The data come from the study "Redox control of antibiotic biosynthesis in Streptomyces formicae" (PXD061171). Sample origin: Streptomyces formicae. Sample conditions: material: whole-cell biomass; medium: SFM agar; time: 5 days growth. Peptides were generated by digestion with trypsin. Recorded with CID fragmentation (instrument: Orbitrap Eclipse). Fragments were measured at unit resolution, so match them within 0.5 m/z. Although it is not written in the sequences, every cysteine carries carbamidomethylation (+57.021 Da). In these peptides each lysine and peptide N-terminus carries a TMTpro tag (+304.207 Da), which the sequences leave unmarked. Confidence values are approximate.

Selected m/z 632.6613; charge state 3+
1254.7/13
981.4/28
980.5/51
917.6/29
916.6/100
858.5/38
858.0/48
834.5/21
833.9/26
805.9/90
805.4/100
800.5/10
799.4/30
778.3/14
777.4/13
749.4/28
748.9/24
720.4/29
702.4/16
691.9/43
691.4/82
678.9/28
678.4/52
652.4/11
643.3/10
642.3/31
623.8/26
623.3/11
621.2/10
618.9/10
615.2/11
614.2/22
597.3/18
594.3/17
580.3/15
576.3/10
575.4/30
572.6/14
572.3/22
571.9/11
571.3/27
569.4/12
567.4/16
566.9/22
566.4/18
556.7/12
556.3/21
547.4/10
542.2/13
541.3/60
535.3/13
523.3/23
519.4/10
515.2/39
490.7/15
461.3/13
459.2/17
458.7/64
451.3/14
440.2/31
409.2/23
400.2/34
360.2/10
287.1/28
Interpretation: VDNSPVPAGITPDFY (0.90)
Precursor error: -0.9 ppm | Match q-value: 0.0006 | Protein match: Flagellar hook-length control protein FliK (KY5_7610, A0A291QM47) | Measured neutral mass: 1894.962 Da
Peak assignments:
m/z 519.4: b2
m/z 523.3: y4-H2O
m/z 541.3: y4
m/z 542.2: y4 isotope
m/z 571.3: b9++
m/z 618.9: b10-H2O++
m/z 642.3: y5
m/z 643.3: y5 isotope
m/z 678.4: b11++
m/z 702.4: b4-H2O
m/z 720.4: b4
m/z 799.4: b5-H2O
m/z 858.0: b14++
m/z 916.6: b6
m/z 917.6: b6 isotope
m/z 980.5: y9
m/z 981.4: y9 isotope
m/z 1254.7: b10